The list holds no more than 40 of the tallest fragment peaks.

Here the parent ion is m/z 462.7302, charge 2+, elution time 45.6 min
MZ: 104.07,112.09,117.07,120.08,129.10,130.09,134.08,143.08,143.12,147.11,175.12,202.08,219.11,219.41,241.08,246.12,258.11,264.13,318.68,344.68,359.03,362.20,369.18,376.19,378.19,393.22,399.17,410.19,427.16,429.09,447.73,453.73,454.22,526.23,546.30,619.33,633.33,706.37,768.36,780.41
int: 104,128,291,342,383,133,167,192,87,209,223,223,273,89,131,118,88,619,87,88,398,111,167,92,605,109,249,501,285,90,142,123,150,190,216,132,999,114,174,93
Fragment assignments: 175.12 y_1+ +R, 376.19 y_3+ +NS, 546.30 y_5+ +GL, 633.33 y_6+ +S, 780.41 y_7+ +F, 117.07 a_1+, 264.13 a_2+, 112.09 immonium R-NH3, 120.08 immonium F
Sequence: [Carbamidomethyl]-SFSGLNSR
Estimated confidence: 0.85
Not ruled out: none of these (0.15)
Chemical formula: C38H61N13O14; Mass error: -0.3 ppm; Intensity explained: 34%; Bond coverage: 5 of 7; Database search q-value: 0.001; Protein's organism: Homo sapiens; Residues whose order the peaks leave open: G4-L5, N6-S7

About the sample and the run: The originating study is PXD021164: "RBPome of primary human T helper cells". Sample species: Homo sapiens. Sample conditions: material: CD4+ T helper cells (TH0 culture); treatment: UV crosslinking; extract: oligo-dT RNA interactome capture eluate, RNase treated. The peptides result from digestion with trypsin. The instrument was Q Exactive HF, and the fragmentation method was HCD.